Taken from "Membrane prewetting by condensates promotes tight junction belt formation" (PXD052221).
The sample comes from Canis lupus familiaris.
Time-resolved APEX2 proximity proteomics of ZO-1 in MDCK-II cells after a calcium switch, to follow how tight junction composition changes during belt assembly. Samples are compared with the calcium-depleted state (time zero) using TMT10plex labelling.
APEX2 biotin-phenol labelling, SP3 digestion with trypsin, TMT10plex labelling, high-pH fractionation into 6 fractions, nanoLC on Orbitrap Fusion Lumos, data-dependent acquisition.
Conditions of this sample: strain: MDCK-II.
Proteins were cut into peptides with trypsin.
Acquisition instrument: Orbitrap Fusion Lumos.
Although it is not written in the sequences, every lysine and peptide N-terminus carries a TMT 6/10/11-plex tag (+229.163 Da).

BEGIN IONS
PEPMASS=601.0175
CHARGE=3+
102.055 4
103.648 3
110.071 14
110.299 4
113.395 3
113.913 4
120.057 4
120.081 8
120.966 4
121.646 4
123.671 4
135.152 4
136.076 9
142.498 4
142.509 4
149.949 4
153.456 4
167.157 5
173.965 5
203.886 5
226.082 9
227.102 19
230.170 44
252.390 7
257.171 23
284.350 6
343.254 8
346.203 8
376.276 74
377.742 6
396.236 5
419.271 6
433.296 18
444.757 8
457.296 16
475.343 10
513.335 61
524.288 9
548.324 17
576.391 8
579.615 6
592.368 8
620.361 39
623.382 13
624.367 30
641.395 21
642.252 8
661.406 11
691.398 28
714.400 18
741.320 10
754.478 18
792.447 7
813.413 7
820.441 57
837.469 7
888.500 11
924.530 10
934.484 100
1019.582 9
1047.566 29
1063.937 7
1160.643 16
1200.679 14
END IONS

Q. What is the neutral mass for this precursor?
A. 1800.031 Da; that is (m/z − 1.00728) times 3.

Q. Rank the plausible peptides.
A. LNYAENLLQHK, probability 0.99

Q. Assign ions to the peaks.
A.
* 376.276 = y1
* 513.335 = y2
* 257.171 = y2(2+)
* 641.395 = y3
* 754.478 = y4
* 377.742 = y4(2+)
* 343.254 = b1
* 457.296 = b2
* 620.361 = b3
* 691.398 = b4
* 820.441 = b5
* 934.484 = b6
* 1047.566 = b7
* 1160.643 = b8
* 623.382 = y3-18
* 624.367 = y3-17
* 592.368 = a3
* 792.447 = a5
* 102.055 = imm E
* 110.071 = imm H
* 136.076 = imm Y
* 230.170 = tag ion

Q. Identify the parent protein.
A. Acetoacetyl-CoA synthetase (TMEM132B, A0A8I3S7M8), residues 98 to 108; it is shared, with other genes numbering 1.

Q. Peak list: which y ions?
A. y1, y2, y3 and y4.

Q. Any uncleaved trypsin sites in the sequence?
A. No, none.

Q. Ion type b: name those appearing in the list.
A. b1, b2, b3, b4, b5, b6, b7 and b8.